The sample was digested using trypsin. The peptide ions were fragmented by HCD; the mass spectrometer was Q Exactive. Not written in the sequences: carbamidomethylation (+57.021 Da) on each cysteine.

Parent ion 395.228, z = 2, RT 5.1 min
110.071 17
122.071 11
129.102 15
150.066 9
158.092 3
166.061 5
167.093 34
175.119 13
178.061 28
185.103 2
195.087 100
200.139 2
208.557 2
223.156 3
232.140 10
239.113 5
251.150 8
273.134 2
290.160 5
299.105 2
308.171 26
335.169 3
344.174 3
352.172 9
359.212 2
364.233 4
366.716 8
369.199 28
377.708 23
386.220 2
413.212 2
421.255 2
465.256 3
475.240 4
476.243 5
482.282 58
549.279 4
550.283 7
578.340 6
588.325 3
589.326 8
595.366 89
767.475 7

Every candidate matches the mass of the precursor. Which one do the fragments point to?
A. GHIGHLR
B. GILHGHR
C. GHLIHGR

Best fit: C
Matches among the b and y ions: 6 for A, 5 for B and 9 for C.

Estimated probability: 99%
Peak assignments: immonium H 110.071 | y1-NH3 158.092 | a2 167.093 | y1 175.119 | b2 195.087 | int HL-CO 223.156 | y2 232.140 | int HL 251.150 | b3-H2O 290.160 | b3 308.171 | y3-NH3 352.172 | int HLI 364.233 | y6++ 366.716 | y3 369.199 | precursor-H2O++ 386.220 | b4 421.255 | y4-NH3 465.256 | y4 482.282 | y5-NH3 578.340 | y5 595.366